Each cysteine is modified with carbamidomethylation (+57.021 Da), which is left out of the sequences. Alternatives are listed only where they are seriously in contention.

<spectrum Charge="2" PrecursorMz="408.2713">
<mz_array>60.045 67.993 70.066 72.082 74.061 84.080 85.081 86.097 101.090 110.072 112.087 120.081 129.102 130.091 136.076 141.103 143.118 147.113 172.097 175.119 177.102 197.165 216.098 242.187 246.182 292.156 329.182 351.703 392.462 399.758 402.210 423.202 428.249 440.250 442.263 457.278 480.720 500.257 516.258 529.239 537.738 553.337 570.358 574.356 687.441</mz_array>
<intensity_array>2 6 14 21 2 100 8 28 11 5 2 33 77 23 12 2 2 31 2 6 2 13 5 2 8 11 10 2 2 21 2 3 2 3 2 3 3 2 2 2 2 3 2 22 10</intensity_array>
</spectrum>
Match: KISQIVK
Chance of being right: 98%
Lower-ranked matches: none close
Mods: none
Chemical formula: C37H70N10O10
Bonds covered: 5 of 6
Residues whose order the peaks leave open: S3-Q4
Marked peaks: 84.080 is imm. K-NH3, 129.102 is y1-H2O, 147.113 is y1, 86.097 is imm. L/I, 574.356 is y5, 399.758 is prec-NH3++, 72.082 is imm. V, 687.441 is y6, 329.182 is internal ISQ, 246.182 is y2, 440.250 is b4-NH3, 457.278 is b4, 553.337 is b5-NH3, 428.249 is internal SQIV, 242.187 is b2, 570.358 is b5, 60.045 is imm. S

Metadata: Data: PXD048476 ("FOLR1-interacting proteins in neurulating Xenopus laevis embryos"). Species: Xenopus laevis. Digestion protease: trypsin. The measurements were made on Q Exactive.